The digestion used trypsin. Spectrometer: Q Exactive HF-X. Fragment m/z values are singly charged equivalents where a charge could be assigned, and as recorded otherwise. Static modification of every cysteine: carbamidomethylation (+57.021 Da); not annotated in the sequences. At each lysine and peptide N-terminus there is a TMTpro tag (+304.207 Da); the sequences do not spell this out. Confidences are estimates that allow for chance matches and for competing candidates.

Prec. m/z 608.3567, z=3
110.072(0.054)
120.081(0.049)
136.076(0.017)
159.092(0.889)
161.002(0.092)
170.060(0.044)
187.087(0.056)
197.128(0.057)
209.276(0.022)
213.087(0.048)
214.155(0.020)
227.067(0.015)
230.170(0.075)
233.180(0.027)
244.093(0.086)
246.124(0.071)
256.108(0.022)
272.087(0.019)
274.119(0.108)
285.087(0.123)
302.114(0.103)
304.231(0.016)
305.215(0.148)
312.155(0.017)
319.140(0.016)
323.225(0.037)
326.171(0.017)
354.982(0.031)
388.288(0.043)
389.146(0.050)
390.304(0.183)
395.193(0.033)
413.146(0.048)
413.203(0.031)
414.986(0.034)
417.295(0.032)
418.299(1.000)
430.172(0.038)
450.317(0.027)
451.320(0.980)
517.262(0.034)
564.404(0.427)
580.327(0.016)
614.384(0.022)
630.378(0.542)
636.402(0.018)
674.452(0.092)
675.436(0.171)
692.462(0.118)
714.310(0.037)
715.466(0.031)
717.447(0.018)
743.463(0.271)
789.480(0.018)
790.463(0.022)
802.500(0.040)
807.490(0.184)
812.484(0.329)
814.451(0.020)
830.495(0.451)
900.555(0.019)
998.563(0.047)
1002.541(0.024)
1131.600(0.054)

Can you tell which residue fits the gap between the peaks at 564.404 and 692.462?
A residue mass of 128.059, that of glutamine (Q), matches the observed gap of 128.058.

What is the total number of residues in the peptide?
A total of 10 residues.

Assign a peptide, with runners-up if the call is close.
IPDLSWDQLK
Assignment confidence: high, 99%

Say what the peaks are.
immonium W at 159.092 | int. PD at 213.087 | int. DQ at 244.093 | int. SW-28 at 246.124 | int. SW-18 at 256.108 | int. SW at 274.119 | int. WD at 302.114 | tag ion at 305.215 | int. PDL at 326.171 | int. SWD at 389.146 | a1 at 390.304 | int. PDLS at 413.203 | b1 at 418.299 | int. WDQ at 430.172 | y1 at 451.320 | y2 at 564.404 | b3 at 630.378 | y3-18 at 674.452 | y3-17 at 675.436 | y3 at 692.462 | int. PDLSWD at 714.310 | a4 at 715.466 | b4 at 743.463 | y4-18 at 789.480 | y4-17 at 790.463 | a5 at 802.500 | y4 at 807.490 | b5-18 at 812.484 | b5 at 830.495 | b6-18 at 998.563 | b7 at 1131.600

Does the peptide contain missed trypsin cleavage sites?
The peptide contains none.

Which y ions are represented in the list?
y1, y2, y3 and y4.

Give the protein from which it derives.
Presequence protease, mitochondrial (PITRM1, A0A9F5J351), residues 146 to 155.